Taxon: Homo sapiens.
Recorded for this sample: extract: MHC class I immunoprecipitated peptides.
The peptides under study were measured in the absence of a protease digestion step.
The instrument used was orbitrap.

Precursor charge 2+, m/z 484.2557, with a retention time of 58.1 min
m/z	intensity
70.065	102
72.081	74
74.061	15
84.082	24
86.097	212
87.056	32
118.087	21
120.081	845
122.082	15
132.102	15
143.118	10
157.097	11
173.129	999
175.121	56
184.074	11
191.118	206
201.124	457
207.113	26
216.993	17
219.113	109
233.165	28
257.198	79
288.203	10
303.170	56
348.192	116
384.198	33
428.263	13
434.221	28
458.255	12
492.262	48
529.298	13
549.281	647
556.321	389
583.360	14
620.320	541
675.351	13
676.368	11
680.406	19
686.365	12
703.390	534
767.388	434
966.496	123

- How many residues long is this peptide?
  Residues: 9.

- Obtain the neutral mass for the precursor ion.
  966.497 Da, from (m/z − 1.00728) × 2.

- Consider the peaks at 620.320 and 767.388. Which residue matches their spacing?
  Spacing 147.068 -> phenylalanine (F), residue mass 147.068.

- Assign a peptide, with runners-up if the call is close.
  SLFAGGM(+15.99)LR
Probability correct: 0.99

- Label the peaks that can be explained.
  175.121 = y1, 288.203 = y2, 492.262 = y4, 549.281 = y5, 620.320 = y6, 767.388 = y7, 384.198 = y7^2+, 201.124 = b2, 348.192 = b3, 428.263 = y4-CH4SO, 556.321 = y6-CH4SO, 703.390 = y7-CH4SO, 173.129 = a2, 191.118 = internal FA-CO, 219.113 = internal FA, 86.097 = immonium L/I, 120.081 = immonium F

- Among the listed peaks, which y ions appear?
  y1, y2, y4, y5, y6 and y7.

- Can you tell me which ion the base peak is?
  The ion observed at m/z 173.129 is a2. It represents the first 2 residues (SL), charge 1+, minus CO.